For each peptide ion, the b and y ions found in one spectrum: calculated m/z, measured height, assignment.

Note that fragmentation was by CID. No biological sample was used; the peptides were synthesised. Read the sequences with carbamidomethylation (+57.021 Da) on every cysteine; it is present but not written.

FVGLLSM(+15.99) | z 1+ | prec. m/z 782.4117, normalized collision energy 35
"247.14","40" (b2)|"253.09","150" (y2)|"304.17","60" (b3)|"366.17","350" (y3)|"417.25","270" (b4)|"479.25","70" (y4)
"530.33","999" (b5)|"536.27","410" (y5)|"617.37","440" (b6)|"635.34","40" (y6)

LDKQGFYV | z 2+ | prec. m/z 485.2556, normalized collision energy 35
"229.12","353" (b2)|"281.15","823" (y2)|"357.21","176" (b3)|"426.72","999" (b7²⁺)|"428.22","235" (y3)|"613.30","176" (y5)
"689.36","646" (b6)|"741.39","881" (y6)|"852.43","529" (b7)|"856.42","294" (y7)

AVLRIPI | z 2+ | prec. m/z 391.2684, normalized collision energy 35
"171.11","280" (b2)|"229.15","270" (y2)|"277.19","20" (b5²⁺)|"284.20","40" (b3)|"306.22","30" (y5²⁺)|"325.72","140" (b6²⁺)
"342.24","50" (y3)|"355.75","30" (y6²⁺)|"440.30","50" (b4)|"498.34","90" (y4)|"553.38","310" (b5)|"611.42","999" (y5)

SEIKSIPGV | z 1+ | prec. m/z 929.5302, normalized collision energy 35
"330.17","40" (b3)|"458.26","50" (b4)|"545.29","110" (b5)|"600.37","40" (y6)|"658.38","999" (b6)|"713.46","100" (y7)
"755.43","20" (b7)|"812.45","20" (b8)

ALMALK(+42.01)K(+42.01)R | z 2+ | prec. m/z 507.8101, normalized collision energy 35
"175.12","150" (y1)|"185.13","90" (b2)|"314.71","40" (y4²⁺)|"316.17","130" (b3)|"345.22","260" (y2)|"350.23","40" (y5²⁺)
"387.21","220" (b4)|"415.75","999" (y6²⁺)|"420.75","160" (b7²⁺)|"472.29","200" (y7²⁺)|"500.29","310" (b5)|"515.33","370" (y3)
"628.41","280" (y4)|"670.40","200" (b6)|"699.45","500" (y5)|"830.49","180" (y6)|"840.50","180" (b7)

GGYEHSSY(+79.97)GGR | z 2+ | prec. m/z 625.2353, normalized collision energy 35
"232.14","10" (y2)|"278.11","90" (b3)|"289.16","100" (y3)|"316.13","20" (b6²⁺)|"407.16","80" (b4)|"422.16","539" (y7²⁺)
"481.16","10" (b8²⁺)|"486.68","150" (y8²⁺)|"509.67","20" (b9²⁺)|"532.19","120" (y4)|"538.18","40" (b10²⁺)|"544.22","579" (b5)
"568.21","250" (y9²⁺)|"596.72","100" (y10²⁺)|"619.22","350" (y5)|"631.25","40" (b6)|"706.26","999" (y6)|"718.28","50" (b7)
"843.31","529" (y7)|"961.31","80" (b8)|"972.36","40" (y8)|"1018.33","20" (b9)|"1075.35","60" (b10)

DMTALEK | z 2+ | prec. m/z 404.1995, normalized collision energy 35
"147.11","10" (y1)|"247.07","290" (b2)|"276.16","30" (y2)|"346.69","20" (y6²⁺)|"348.12","50" (b3)|"389.24","40" (y3)
"460.28","110" (y4)|"532.24","20" (b5)|"561.32","999" (y5)|"661.29","20" (b6)

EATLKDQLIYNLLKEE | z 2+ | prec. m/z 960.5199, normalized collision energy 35
"277.10","20" (y2)|"302.13","40" (b3)|"405.20","440" (y3)|"415.22","90" (b4)|"450.25","60" (b8²⁺)|"506.79","80" (b9²⁺)
"511.28","50" (y8²⁺)|"518.28","260" (y4)|"543.31","20" (b5)|"567.82","40" (y9²⁺)|"588.32","70" (b10²⁺)|"631.37","180" (y5)
"631.85","90" (y10²⁺)|"645.34","60" (b11²⁺)|"658.34","270" (b6)|"701.88","999" (b12²⁺)|"745.41","430" (y6)|"753.41","120" (y12²⁺)
"758.42","90" (b13²⁺)|"786.40","230" (b7)|"809.96","70" (y13²⁺)|"822.47","150" (b14²⁺)|"860.48","190" (y14²⁺)|"886.99","979" (b15²⁺)
"896.00","320" (y15²⁺)|"899.48","250" (b8)|"908.47","919" (y7)|"1012.57","460" (b9)|"1021.56","260" (y8)|"1134.64","160" (y9)
"1175.63","240" (b10)|"1262.70","240" (y10)|"1289.67","150" (b11)|"1377.73","450" (y11)|"1402.76","190" (b12)|"1505.82","200" (y12)
"1515.84","250" (b13)|"1618.91","40" (y13)|"1643.94","40" (b14)

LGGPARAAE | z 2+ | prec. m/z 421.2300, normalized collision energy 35
"148.06","240" (y1)|"171.11","130" (b2)|"219.10","100" (y2)|"228.13","80" (b3)|"259.14","20" (y5²⁺)|"276.67","30" (b6²⁺)
"290.13","40" (y3)|"307.67","230" (y6²⁺)|"312.18","50" (b7²⁺)|"325.19","20" (b4)|"336.18","999" (y7²⁺)|"347.70","410" (b8²⁺)
"364.69","230" (y8²⁺)|"396.22","30" (b5)|"446.24","70" (y4)|"517.27","70" (y5)|"552.33","130" (b6)|"614.33","200" (y6)
"623.36","160" (b7)|"671.35","340" (y7)|"694.40","490" (b8)|"728.37","320" (y8)

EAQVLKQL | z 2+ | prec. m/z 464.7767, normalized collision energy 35
"132.10","10" (y1)|"201.09","30" (b2)|"260.16","200" (y2)|"329.15","90" (b3)|"335.20","10" (b6²⁺)|"364.74","110" (y6²⁺)
"388.26","999" (y3)|"399.23","300" (b7²⁺)|"400.26","40" (y7²⁺)|"428.21","140" (b4)|"501.34","490" (y4)|"541.30","250" (b5)
"600.41","270" (y5)|"669.39","170" (b6)|"728.47","70" (y6)|"797.45","240" (b7)|"799.50","20" (y7)

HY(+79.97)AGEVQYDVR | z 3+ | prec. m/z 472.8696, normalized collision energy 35
"175.12","120" (y1)|"195.11","30" (y3²⁺)|"226.57","30" (b3²⁺)|"255.08","10" (b4²⁺)|"274.19","130" (y2)|"276.64","110" (y4²⁺)
"319.60","50" (b5²⁺)|"340.67","589" (y5²⁺)|"369.14","789" (b6²⁺)|"381.10","210" (b2)|"389.21","220" (y3)|"390.21","310" (y6²⁺)
"433.17","769" (b7²⁺)|"452.13","170" (b3)|"454.73","659" (y7²⁺)|"483.24","120" (y8²⁺)|"509.15","30" (b4)|"514.70","220" (b8²⁺)
"552.28","999" (y4)|"572.21","90" (b9²⁺)|"621.74","80" (b10²⁺)|"638.20","509" (b5)|"640.27","20" (y10²⁺)|"680.34","509" (y5)
"737.27","290" (b6)|"779.40","30" (y6)|"865.32","90" (b7)

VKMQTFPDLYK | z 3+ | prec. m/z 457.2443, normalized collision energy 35
"147.11","10" (y1)|"228.17","20" (b2)|"294.66","30" (b5²⁺)|"318.17","260" (y5²⁺)|"359.21","539" (b3)|"368.20","300" (b6²⁺)
"391.71","50" (y6²⁺)|"423.26","30" (y3)|"487.27","20" (b4)|"538.29","40" (y4)|"571.78","50" (y9²⁺)|"588.32","80" (b5)
"635.34","999" (y5)|"735.39","90" (b6)|"782.41","30" (y6)

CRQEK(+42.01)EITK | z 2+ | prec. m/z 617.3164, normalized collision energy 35
"248.16","320" (y2)|"317.14","70" (b2)|"361.24","210" (y3)|"372.68","140" (b5²⁺)|"437.20","240" (b6²⁺)|"445.20","50" (b3)
"490.29","110" (y4)|"493.74","60" (b7²⁺)|"537.30","30" (y8²⁺)|"544.26","200" (b8²⁺)|"574.24","310" (b4)|"660.39","240" (y5)
"744.35","230" (b5)|"789.44","40" (y6)|"873.39","909" (b6)|"917.49","80" (y7)|"986.47","999" (b7)|"1087.52","420" (b8)

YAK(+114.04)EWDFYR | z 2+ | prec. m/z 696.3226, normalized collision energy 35
"235.11","30" (b2)|"303.65","10" (b4²⁺)|"338.18","120" (y2)|"454.20","20" (b6²⁺)|"477.25","380" (b3)|"485.25","300" (y3)
"579.27","999" (y7²⁺)|"600.28","270" (y4)|"606.29","190" (b4)|"609.27","40" (b8²⁺)|"614.79","180" (y8²⁺)|"786.36","460" (y5)
"792.37","130" (b5)|"907.39","120" (b6)|"915.40","599" (y6)|"1054.46","60" (b7)|"1157.54","100" (y7)|"1217.53","60" (b8)
"1228.57","10" (y8)